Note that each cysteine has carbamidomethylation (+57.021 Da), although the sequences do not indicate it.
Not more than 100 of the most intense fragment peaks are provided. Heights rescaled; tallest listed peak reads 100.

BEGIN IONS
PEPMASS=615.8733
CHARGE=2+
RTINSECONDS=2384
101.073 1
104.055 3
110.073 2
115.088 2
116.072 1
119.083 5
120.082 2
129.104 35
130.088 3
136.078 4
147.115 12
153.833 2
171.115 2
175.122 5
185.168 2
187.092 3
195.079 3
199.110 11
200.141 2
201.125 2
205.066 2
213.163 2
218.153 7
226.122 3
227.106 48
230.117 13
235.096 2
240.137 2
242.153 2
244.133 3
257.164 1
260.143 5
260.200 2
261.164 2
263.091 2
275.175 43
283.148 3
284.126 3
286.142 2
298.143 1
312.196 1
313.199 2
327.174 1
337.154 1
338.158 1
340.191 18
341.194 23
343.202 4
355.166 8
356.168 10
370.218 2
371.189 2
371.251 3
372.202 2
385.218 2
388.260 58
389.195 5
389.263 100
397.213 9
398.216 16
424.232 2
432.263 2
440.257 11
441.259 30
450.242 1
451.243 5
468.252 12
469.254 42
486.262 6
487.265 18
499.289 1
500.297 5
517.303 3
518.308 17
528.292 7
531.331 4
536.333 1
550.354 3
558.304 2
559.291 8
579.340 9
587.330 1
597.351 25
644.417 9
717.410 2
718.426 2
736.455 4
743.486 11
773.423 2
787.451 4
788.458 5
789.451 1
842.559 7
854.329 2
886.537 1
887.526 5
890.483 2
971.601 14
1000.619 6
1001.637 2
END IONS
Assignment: MKEVVIVSAVR (prob. 90%)
Modified residues: none; Formula: C54H99N15O15S; Theoretical neutral mass: 1229.7166 Da; Precursor mass error: +12.6 ppm; Backbone bonds with an ion: 8 of 10; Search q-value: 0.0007; Observed mass: 1229.732 Da
Fragment ions: 971.601: y9, 743.486: y7, 644.417: y6, 842.559: y8, 389.195: b3, 260.143: b2, 175.122: y1, 531.331: y5, 550.354: y10^2+, 104.055: imm M, 432.263: y4, 587.330: b5, 257.164: y2-NH3

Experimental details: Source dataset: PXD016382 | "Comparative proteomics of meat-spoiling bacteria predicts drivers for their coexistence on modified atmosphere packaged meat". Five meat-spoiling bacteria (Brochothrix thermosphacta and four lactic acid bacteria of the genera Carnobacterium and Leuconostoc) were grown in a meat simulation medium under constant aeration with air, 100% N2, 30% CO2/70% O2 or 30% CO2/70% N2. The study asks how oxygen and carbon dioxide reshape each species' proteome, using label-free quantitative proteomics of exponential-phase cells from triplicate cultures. Sample conditions: material: bacterial cells; medium: meat simulation medium; time: exponential growth phase. The proteins were cleaved with trypsin. The mass spectrometer used was Q Exactive HF-X, with HCD as the fragmentation method.